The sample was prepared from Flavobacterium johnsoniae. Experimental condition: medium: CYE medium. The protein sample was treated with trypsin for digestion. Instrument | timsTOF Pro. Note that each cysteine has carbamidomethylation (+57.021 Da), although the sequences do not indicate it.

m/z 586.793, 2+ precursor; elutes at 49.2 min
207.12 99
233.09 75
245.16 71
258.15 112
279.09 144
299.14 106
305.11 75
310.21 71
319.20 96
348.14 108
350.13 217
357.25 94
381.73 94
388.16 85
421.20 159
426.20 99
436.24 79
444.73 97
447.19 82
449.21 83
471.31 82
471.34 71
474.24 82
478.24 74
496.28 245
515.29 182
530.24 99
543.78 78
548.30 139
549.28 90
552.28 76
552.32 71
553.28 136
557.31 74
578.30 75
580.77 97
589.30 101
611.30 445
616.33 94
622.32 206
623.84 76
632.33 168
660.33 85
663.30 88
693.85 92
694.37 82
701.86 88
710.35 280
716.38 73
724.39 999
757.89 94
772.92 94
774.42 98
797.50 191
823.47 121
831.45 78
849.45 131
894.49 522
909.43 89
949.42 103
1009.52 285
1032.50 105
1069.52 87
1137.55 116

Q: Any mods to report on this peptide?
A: No, none.

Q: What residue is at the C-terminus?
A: K, lysine.

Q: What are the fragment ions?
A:
| m/z | ion |
|---|---|
| 496.28 | y4 |
| 611.30 | y5 |
| 724.39 | y6 |
| 823.47 | y7 |
| 894.49 | y8 |
| 1009.52 | y9 |
| 279.09 | b2 |
| 350.13 | b3 |
| 449.21 | b4 |
| 421.20 | a4 |

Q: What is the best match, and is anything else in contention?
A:
1) YDAVIDVYSK (very strong)

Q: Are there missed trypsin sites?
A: There are none.

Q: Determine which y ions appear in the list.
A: y4, y5, y6, y7, y8 and y9.